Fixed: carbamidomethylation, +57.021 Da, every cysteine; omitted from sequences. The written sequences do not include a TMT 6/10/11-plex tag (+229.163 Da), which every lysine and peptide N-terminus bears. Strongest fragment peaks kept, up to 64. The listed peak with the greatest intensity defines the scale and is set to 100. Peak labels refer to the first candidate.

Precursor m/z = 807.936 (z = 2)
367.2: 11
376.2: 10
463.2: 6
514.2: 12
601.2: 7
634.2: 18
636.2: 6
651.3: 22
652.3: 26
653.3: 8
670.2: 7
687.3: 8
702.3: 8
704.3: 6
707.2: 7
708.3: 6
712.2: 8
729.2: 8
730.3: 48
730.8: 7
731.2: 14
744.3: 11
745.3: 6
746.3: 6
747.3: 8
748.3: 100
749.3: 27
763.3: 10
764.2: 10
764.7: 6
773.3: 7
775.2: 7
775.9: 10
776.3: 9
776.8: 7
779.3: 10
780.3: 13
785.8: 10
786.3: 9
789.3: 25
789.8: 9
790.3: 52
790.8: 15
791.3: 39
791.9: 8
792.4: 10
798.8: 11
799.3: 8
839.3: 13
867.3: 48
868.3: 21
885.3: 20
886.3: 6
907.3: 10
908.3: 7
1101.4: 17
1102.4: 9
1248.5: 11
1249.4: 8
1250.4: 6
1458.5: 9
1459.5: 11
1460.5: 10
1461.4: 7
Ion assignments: 367.2 = b1+ | 376.2 = y1+ | 463.2 = y2+ | 514.2 = b2+ | 601.2 = b3+ | 634.2 = y4-NH3+ | 651.3 = y4+ | 702.3 = a4+ | 712.2 = b4-H2O+ | 730.3 = b4+ | 748.3 = y5+ | 749.3 = y5+ 13C | 798.8 = precursor-H2O++ | 867.3 = b5+ | 868.3 = b5+ 13C | 885.3 = y6+ | 886.3 = y6+ 13C | 1101.4 = y8+ | 1102.4 = y8+ 13C | 1248.5 = y9+ | 1249.4 = y9+ 13C
Possible peptides:
#1 HFSEHPSTSK (99%)
Modified residues: only the fixed ones; Monoisotopic mass: 1613.8567 Da; Share of listed intensity explained: 47%; Cleavages seen: 8 of 9; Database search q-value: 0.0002; Source protein: 17S U2 SnRNP complex component HTATSF1 (HTATSF1, O43719); Protein's organism: Homo sapiens

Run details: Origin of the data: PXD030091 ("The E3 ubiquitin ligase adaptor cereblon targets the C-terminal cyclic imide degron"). Organisms in this study: Homo sapiens and Bos taurus. The sample: strain: MM.1S; material: cells. The peptides result from digestion with trypsin. Fragmentation: CID; instrument: Orbitrap Fusion Lumos. The fragment scans are low resolution (about ±0.5 m/z).